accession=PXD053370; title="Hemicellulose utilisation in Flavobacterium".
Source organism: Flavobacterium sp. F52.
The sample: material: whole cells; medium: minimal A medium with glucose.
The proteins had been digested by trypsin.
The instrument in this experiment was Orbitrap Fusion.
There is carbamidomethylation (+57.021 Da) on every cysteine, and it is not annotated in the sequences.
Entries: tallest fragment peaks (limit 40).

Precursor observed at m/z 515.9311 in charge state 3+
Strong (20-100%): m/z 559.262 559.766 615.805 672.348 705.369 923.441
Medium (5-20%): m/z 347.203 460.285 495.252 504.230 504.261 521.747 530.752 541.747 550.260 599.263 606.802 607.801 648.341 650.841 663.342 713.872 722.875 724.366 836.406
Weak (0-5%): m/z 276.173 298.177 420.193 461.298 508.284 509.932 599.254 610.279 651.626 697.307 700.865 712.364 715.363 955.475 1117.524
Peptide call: TTILGHSMGGMLATR
ID confidence: 0.99
Modified residues: none
Theoretical neutral mass: 1544.7803 Da
Mass error: -5.7 ppm
Bond coverage: 12 of 14
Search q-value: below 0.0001
Observed mass: 1544.771 Da
Order not fixed by the main ion series: A13-R15
Peak assignments: 298.177 [b(3)-H2O], 347.203 [y(3)], 460.285 [y(4)], 509.932 [p-H2O^3], 521.747 [y(10)-H2O^2], 530.752 [y(10)^2], 550.260 [y(11)-H2O^2], 559.262 [y(11)^2], 559.766 [y(11)^2 M+1], 606.802 [y(12)-H2O^2], 615.805 [y(12)^2], 648.341 [y(6)], 663.342 [y(13)-H2O^2], 672.348 [y(13)^2], 705.369 [y(7)], 713.872 [y(14)-H2O^2], 722.875 [y(14)^2], 836.406 [y(8)], 923.441 [y(9)], 955.475 [b(10)], 1117.524 [y(11)]